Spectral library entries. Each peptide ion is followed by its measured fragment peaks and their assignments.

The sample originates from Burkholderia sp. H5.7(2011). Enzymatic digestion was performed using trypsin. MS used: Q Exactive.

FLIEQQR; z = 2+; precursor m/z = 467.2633
70.066 : 81
72.081 : 201
84.045 : 72 <imm E-H2O>
84.081 : 41
86.097 : 656 <imm L/I>
101.072 : 56 <imm Q>
120.081 : 1000 <imm F>
129.103 : 48
136.076 : 27
158.092 : 24 <y1-NH3>
171.149 : 30
175.119 : 120 <y1>
199.144 : 28
199.181 : 63 <LI-CO internal>
207.787 : 30
215.139 : 35 <IE-CO internal>
219.149 : 24
226.119 : 23
227.175 : 21 <LI internal>
233.165 : 753 <a2>
240.098 : 23
243.133 : 30 <IE internal>
261.160 : 262 <b2>
286.151 : 49 <y2-NH3>
298.213 : 20
303.178 : 40 <y2>
375.224 : 29
396.198 : 20
414.209 : 42 <y3-NH3>
431.237 : 188 <y3>
470.274 : 28
474.293 : 22
501.233 : 37
542.269 : 42 <y4-H2O>
543.261 : 26
560.280 : 448 <y4>
573.359 : 21
656.340 : 42 <y5-NH3>
673.364 : 947 <y5>
786.448 : 137 <y6>
Match confidence: 99%

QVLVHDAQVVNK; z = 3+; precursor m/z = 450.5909
101.072 : 197 <a1>
110.072 : 820 <imm H>
115.087 : 214
120.081 : 380
129.103 : 1000 <y1-H2O>
130.087 : 283 <y1-NH3>
136.076 : 229
143.082 : 142
147.113 : 329 <y1>
175.119 : 344
183.113 : 392
185.165 : 206
199.180 : 108
200.140 : 117 <a2>
209.141 : 129 <VH-CO internal>
226.119 : 174
235.121 : 125
237.135 : 204 <VH internal>
244.130 : 117 <y2-NH3>
261.156 : 270 <y2>
272.172 : 121
337.685 : 154 <b6-H2O(2+)>
341.187 : 128
360.231 : 136
401.288 : 120
406.736 : 117
415.230 : 122
422.279 : 111 <b4-H2O>
437.234 : 254 <b8-H2O(2+)>
442.254 : 129
444.585 : 106 <parent-H2O(3+)>
455.741 : 241 <y8(2+)>
459.296 : 134 <y4>
507.271 : 111
530.332 : 407
638.352 : 137
658.390 : 385 <y6>
687.380 : 116
759.438 : 357
773.414 : 118 <y7>
Match confidence: 99%

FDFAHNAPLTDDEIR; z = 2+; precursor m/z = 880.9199
175.119 : 129 <y1>
183.149 : 131
207.865 : 720
231.113 : 99
263.103 : 96 <b2>
288.203 : 99 <y2>
303.674 : 313
417.236 : 106
490.293 : 100
590.272 : 172 <a5>
618.266 : 137 <b5>
640.810 : 292 <y11(2+)>
732.307 : 141 <b6>
742.949 : 115
789.251 : 114
803.350 : 187 <b7>
872.408 : 766 <parent-NH3(2+)>
958.482 : 1000 <y8>
1029.513 : 421 <y9>
1143.556 : 520 <y10>
1280.621 : 123 <y11>
Match confidence: 99%

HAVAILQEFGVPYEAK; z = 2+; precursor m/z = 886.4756
129.102 : 92 <y1-H2O>
175.118 : 67
181.108 : 131 <a2>
209.103 : 551 <b2>
290.160 : 263 <b3-H2O>
303.655 : 318
303.696 : 124
308.170 : 127 <b3>
379.208 : 312 <b4>
464.305 : 66
492.290 : 274 <b5>
607.306 : 1000 <y5>
763.396 : 88 <y7>
862.470 : 106 <b8>
877.466 : 84 <parent-H2O(2+)>
1039.485 : 95
1066.573 : 113 <b10>
1165.632 : 121 <b11>
1280.645 : 108 <y11>
1464.745 : 78
1563.846 : 108 <y14>
Match confidence: 99%

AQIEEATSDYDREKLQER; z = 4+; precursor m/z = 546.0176
155.082 : 94 <AT-H2O internal>
166.050 : 221
173.092 : 98 <AT internal>
175.119 : 239 <y1>
183.077 : 548 <b2-NH3>
197.129 : 169
200.103 : 1000 <b2>
215.139 : 430 <IE-CO internal>
231.098 : 108 <EE-CO internal>
241.082 : 139 <EE-H2O internal>
243.134 : 391 <IE internal>
259.093 : 149 <EE internal>
284.124 : 69
313.187 : 77 <b3>
329.193 : 143
372.176 : 99 <IEE internal>
479.776 : 264 <y7(2+)>
513.918 : 88 <y12(3+)>
514.254 : 129 <y12(3+) iso1>
537.294 : 71 <y8(2+)>
574.609 : 118
610.310 : 69 <y9-NH3(2+)>
611.622 : 110
617.625 : 159
618.821 : 516 <y9(2+)>
657.332 : 73
676.336 : 368 <y10(2+)>
711.346 : 98
719.851 : 842 <y11(2+)>
761.868 : 92 <y12-NH3(2+)>
770.375 : 699 <y12(2+)>
796.889 : 69 <y13-H2O(2+)>
797.387 : 92 <y13-NH3(2+)>
805.893 : 763 <y13(2+)>
861.410 : 166 <y14-H2O(2+)>
861.911 : 245 <y14-H2O(2+) iso1>
870.414 : 914 <y14(2+)>
925.932 : 125 <y15-H2O(2+)>
926.430 : 197 <y15-NH3(2+)>
934.938 : 501 <y15(2+)>
Match confidence: 99%

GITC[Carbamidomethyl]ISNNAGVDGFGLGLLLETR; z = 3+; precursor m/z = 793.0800
171.113 : 137 <b2>
173.129 : 30
175.119 : 128 <y1>
185.166 : 55
197.128 : 33 <IT-H2O internal>
213.160 : 38
215.141 : 32 <IT internal>
228.136 : 33 <AGV internal>
262.087 : 51 <TC[Carbamidomethyl] internal>
272.159 : 98 <b3>
276.167 : 262 <y2>
284.196 : 34 <LGL internal>
299.174 : 33
303.659 : 159
405.211 : 235 <y3>
432.202 : 31
454.266 : 35
468.212 : 92
486.222 : 30
518.292 : 397 <y4>
545.280 : 61 <b5>
581.292 : 39
631.381 : 371 <y5>
744.460 : 167 <y6>
801.486 : 1000 <y7>
914.576 : 187 <y8>
930.473 : 37
931.436 : 38 <b9>
971.596 : 541 <y9>
988.504 : 157
1070.490 : 43 <b11-NH3>
1175.675 : 127 <y11>
1259.559 : 59 <b13>
1290.717 : 192 <y12>
1291.695 : 47
Match confidence: 99%